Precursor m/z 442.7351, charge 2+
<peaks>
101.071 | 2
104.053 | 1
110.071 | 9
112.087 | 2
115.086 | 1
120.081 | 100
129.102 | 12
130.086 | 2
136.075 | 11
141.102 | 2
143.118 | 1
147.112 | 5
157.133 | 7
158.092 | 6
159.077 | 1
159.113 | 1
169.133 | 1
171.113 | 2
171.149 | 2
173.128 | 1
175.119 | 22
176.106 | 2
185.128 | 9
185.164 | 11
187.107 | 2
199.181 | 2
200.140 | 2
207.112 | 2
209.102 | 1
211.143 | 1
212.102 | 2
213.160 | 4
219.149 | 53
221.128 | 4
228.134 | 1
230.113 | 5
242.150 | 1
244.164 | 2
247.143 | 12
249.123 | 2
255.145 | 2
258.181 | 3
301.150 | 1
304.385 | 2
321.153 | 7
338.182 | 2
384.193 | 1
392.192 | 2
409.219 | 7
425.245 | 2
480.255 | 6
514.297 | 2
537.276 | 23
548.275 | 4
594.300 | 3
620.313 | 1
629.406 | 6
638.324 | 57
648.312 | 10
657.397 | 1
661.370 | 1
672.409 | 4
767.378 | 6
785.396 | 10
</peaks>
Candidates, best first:
* VFTGAAYR - 99%
Elemental formula: C41H61N11O11; Intensity explained: 72%; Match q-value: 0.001; From protein: Uncharacterized protein (PCOR1329_LOCUS33471, A0ABN9SXM0); Position in protein: 189-196; Observed mass: 883.456 Da
Peak annotations: y1 at 175.119; y2 at 338.182; y3 at 409.219; y4 at 480.255; y5 at 537.276; y6 at 638.324; y7 at 785.396; b2 at 247.143; y1-NH3 at 158.092; y2-NH3 at 321.153; y3-NH3 at 392.192; y6-H2O at 620.313; y7-H2O at 767.378; y7-H2O++ at 384.193; a2 at 219.149; int(TG) at 159.077; int(TGA-H2O) at 212.102; int(FT-CO) at 221.128; int(TGA) at 230.113; int(FT) at 249.123; int(TGAA) at 301.150; immonium R-NH3 at 112.087; immonium F at 120.081; immonium Y at 136.075

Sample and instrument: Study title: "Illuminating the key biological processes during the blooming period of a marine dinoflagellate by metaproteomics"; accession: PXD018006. Source organism: Prorocentrum donghaiense. Recorded for this sample: material: cells (field phytoplankton); setting: coastal sea, dinoflagellate bloom area; extract: tryptic peptides, high-pH reversed-phase fraction. For digestion, trypsin was used. Precursors were fragmented using HCD; instrument: Q Exactive HF.